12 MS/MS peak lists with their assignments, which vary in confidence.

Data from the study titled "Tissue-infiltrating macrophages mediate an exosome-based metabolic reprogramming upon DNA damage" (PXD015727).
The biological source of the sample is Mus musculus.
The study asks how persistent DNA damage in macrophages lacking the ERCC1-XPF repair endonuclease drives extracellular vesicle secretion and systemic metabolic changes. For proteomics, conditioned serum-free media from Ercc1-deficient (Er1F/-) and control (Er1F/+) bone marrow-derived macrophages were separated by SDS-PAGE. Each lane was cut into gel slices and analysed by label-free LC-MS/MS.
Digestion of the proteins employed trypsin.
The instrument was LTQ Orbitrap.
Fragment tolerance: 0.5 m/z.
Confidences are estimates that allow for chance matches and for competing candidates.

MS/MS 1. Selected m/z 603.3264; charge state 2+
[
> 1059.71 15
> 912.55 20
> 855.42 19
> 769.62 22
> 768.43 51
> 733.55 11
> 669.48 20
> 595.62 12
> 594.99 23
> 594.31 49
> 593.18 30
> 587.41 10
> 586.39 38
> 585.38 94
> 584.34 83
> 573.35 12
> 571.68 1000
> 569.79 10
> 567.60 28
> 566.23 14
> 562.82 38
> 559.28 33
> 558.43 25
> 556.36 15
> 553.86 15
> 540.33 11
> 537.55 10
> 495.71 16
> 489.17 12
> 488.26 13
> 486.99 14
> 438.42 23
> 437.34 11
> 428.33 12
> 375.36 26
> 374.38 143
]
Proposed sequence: (cam)-VNREIVSGM(ox)K
Estimated probability: 0.15
Alternative assignments: VNRE(cam)IVSGM(ox)K, 0.10; none of these, 0.75
Localization is not certain.
Interpreted peaks (first sequence): y4 at 438.42, precursor-18^2 at 594.31, b5 at 669.48, b6 at 768.43, b6 iso1 at 769.62

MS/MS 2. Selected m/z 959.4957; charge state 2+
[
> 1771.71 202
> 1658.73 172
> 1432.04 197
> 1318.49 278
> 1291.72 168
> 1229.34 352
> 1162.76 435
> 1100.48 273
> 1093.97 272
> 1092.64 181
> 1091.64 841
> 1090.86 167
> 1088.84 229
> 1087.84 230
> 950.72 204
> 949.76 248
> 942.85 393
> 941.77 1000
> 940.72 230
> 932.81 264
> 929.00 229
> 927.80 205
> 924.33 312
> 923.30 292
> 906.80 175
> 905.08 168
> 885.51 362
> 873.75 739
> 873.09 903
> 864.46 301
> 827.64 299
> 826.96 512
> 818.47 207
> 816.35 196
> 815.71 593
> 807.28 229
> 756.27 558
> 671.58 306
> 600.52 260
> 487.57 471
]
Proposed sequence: no peptide assigned

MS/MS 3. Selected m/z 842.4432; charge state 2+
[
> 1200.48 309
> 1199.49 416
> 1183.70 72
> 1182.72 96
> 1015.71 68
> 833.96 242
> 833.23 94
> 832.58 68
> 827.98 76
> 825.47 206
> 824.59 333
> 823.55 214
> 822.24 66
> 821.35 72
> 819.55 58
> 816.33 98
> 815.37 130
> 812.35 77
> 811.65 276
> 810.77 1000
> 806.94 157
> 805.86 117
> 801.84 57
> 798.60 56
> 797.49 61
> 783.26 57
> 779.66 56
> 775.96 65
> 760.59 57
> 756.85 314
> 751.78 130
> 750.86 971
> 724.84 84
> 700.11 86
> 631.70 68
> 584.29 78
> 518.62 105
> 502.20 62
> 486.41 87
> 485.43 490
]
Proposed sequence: (cam)-DLTDYLM(ox)KILTER
Estimated probability: 0.25
Alternative assignments: D(cam)LTDYLM(ox)KILTER, 0.10; none of these, 0.65
Localization is not certain.
Interpreted peaks (first sequence): b4 at 502.20, y11^2 at 700.11, y12^2 at 756.85, precursor-18^2 at 833.23, y9 at 1182.72, y9 iso1 at 1183.70

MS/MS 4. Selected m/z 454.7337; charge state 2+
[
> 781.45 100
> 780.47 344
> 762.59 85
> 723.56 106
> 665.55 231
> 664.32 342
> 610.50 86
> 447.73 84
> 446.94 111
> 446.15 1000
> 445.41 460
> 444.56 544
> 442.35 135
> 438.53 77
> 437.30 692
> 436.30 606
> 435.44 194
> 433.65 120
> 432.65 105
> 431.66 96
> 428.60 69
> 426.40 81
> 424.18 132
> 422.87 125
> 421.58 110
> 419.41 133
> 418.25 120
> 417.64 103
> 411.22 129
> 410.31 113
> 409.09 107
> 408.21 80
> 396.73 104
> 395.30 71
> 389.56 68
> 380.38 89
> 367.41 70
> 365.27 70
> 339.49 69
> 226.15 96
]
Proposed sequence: KDGAD(cam)FAK
Estimated probability: 0.50
Alternative assignments: none of these, 0.50
Interpreted peaks: b2-18 at 226.15, y3 at 365.27, precursor-18^2 at 446.15, y7 at 780.47, y7 iso1 at 781.45

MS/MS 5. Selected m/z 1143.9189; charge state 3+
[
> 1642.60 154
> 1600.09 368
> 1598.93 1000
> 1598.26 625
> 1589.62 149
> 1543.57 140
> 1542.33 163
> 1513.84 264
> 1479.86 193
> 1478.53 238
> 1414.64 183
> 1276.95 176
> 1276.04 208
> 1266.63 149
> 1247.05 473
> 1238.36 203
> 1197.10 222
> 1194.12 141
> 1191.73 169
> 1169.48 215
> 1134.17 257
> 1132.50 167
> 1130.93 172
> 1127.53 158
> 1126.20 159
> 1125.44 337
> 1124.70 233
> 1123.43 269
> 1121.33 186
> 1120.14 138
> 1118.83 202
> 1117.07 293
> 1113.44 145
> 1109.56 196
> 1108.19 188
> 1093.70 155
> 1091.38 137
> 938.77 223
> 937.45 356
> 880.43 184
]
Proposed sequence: DFIKN(deam)M(ox)ITGTSQADC(cam)AVLIVAAGVGEFEAGISK
Estimated probability: 0.65
Alternative assignments: DFIKNM(ox)ITGTSQ(deam)ADC(cam)AVLIVAAGVGEFEAGISK, 0.05; none of these, 0.30
Localization is not certain.
Interpreted peaks (first sequence): y8 at 880.43, y9 at 937.45, y11 at 1093.70, b21-18^2 at 1124.70, b22^2 at 1169.48, y24^2 at 1197.10, b24-18^2 at 1238.36, b24^2 at 1247.05, y26^2 or b25^2 at 1276.04, b28^2 at 1478.53, b29^2 at 1513.84, b30^2 at 1542.33, b31^2 at 1598.93, b32^2 at 1642.60

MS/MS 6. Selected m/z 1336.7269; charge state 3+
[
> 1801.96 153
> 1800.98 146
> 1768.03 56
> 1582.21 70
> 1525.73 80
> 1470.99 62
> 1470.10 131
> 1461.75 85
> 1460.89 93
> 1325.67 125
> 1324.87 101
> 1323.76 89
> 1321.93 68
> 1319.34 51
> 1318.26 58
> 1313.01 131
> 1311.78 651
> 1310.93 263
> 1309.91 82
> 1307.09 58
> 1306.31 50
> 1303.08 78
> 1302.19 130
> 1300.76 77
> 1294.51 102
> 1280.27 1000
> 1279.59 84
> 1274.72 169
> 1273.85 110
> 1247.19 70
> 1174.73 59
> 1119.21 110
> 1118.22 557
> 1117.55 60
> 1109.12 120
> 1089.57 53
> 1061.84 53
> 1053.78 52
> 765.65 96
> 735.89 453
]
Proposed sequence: no peptide assigned

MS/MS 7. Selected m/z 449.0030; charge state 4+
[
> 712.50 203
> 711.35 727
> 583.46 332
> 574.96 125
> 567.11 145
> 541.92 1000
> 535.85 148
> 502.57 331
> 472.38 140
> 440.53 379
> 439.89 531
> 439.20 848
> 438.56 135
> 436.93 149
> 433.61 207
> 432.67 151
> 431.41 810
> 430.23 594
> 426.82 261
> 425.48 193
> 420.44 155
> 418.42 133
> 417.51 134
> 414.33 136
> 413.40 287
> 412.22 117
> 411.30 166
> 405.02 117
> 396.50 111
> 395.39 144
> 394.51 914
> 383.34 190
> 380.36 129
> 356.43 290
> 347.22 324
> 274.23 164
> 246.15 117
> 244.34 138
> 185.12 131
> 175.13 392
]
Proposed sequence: no confident match

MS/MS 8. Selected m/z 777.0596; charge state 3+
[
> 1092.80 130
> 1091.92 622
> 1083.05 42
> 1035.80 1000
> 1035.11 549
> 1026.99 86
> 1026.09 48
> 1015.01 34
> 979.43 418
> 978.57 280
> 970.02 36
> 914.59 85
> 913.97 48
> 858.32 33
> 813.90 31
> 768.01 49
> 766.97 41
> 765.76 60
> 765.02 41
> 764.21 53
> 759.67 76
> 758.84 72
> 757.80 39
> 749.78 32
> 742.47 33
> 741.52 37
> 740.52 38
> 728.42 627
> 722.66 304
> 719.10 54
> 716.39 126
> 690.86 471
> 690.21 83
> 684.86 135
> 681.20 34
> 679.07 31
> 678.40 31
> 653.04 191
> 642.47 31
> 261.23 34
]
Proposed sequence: WNTEDKVSHVSTGGGASLELLE
Estimated probability: 0.90
Alternative assignments: none
Chemical formula: C100H157N27O37 | Share of listed intensity explained: 41% | Bond coverage: 8 of 21 | Species: Mus musculus | Stretches of unproven order: W1-N2, T3-S11, T12-G14, G15-A16, S17-L18
Interpreted peaks: y2 at 261.23, b11^2 at 642.47, b19^3 at 653.04, b21^3 or y15^2 at 728.42, b14^2 at 749.78, b16^2 at 813.90, b18^2 at 913.97, b19^2 at 978.57, y20^2 at 1015.01, b20-18^2 at 1026.09, b20^2 at 1035.11, b21^2 at 1091.92

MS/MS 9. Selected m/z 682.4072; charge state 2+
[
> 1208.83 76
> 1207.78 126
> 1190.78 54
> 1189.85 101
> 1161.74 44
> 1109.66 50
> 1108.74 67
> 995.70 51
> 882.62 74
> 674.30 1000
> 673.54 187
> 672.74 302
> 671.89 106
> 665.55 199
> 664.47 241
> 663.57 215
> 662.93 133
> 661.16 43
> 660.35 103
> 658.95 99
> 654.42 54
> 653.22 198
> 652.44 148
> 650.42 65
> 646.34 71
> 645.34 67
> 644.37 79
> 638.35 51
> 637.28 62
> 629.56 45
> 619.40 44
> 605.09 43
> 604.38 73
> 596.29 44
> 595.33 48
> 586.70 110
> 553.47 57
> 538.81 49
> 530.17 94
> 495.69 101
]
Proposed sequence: RVLIAAH(cam)GNSLR
Estimated probability: 0.60
Alternative assignments: none of these, 0.40
Interpreted peaks: b9^2 at 495.69, b5 at 553.47, y11^2 at 604.38, y8 at 882.62, y9 at 995.70, y10 at 1108.74, y10 iso1 at 1109.66, a11 at 1161.74, b11 at 1189.85, y11 at 1207.78, y11 iso1 at 1208.83

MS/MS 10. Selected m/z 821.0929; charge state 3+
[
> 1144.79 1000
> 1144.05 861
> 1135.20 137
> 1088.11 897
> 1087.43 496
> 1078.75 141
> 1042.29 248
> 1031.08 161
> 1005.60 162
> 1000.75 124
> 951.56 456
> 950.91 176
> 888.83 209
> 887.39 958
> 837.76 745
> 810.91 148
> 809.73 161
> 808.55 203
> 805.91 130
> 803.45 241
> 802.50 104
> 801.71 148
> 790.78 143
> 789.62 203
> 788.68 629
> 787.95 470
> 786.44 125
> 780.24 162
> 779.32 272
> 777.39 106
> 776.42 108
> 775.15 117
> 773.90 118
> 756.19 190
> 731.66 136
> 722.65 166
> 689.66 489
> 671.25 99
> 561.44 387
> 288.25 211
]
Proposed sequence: (cam)-VGTDIQDNKC(cam)SWLVVQC(cam)LLR
Estimated probability: 0.50
Alternative assignments: none of these, 0.50
Interpreted peaks: y2 at 288.25, y4 at 561.44, b6 or y5-18 at 671.25, y5 at 689.66, b12-18^2 at 722.65, b12^2 at 731.66, b7 at 786.44, b13^2 at 787.95, y6 at 788.68, y6 iso1 at 789.62, b14^2 at 837.76, y7 or b15^2 at 887.39, b16^2 or y15-18^2 at 950.91, y8 at 1000.75, b17^2 at 1031.08, b18-18^2 at 1078.75, b18^2 at 1087.43, b19-18^2 at 1135.20, b19^2 at 1144.05

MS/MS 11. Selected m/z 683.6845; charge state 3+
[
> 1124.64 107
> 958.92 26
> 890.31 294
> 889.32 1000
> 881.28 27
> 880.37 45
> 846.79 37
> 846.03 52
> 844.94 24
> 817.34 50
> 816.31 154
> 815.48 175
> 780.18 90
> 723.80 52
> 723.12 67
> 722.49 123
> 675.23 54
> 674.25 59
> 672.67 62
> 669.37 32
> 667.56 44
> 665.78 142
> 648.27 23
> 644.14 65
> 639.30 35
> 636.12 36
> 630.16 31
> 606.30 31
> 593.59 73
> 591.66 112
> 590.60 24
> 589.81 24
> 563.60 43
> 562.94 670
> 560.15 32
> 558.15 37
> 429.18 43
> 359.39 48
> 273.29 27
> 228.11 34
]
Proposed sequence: (cam)-SKFADLSEAANRNNDALR
Estimated probability: 0.65
Alternative assignments: none of these, 0.35
Interpreted peaks: b2 at 273.29, y3 at 359.39, b5 at 606.30, b12^2 at 674.25, y13^2 or b13-18^2 at 722.49, y14^2 at 780.18, y15^2 at 815.48, b15^2 at 846.03, y16^2 at 889.32

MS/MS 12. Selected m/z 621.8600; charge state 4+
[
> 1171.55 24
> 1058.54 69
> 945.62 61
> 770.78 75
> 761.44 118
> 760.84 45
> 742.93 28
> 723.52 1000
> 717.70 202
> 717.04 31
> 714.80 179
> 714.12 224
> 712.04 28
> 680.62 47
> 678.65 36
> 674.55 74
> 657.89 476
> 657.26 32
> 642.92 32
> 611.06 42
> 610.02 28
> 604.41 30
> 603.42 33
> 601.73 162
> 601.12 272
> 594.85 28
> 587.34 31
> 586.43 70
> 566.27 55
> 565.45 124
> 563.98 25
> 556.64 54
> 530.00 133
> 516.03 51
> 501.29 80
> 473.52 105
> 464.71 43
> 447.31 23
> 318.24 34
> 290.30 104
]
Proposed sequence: (cam)-FLEQQNKILLAELEQLKGQGK
Estimated probability: 0.70
Alternative assignments: none of these, 0.30
Interpreted peaks: a2 at 290.30, b2 at 318.24, b3 at 447.31, b7^2 at 473.52, y9^2 at 501.29, b8^2 at 530.00, y10^2 at 565.45, b9^2 at 586.43, y16^3 at 594.85, y11^2 at 601.12, b10^2 at 642.92, y12^2 at 657.26, b11^2 at 678.65, y13^2 at 714.12, y19^3 at 723.52, b12^2 at 742.93, b19^3 or y14-18^2 at 761.44, y14^2 at 770.78, b7 at 945.62, b8 at 1058.54, b9 at 1171.55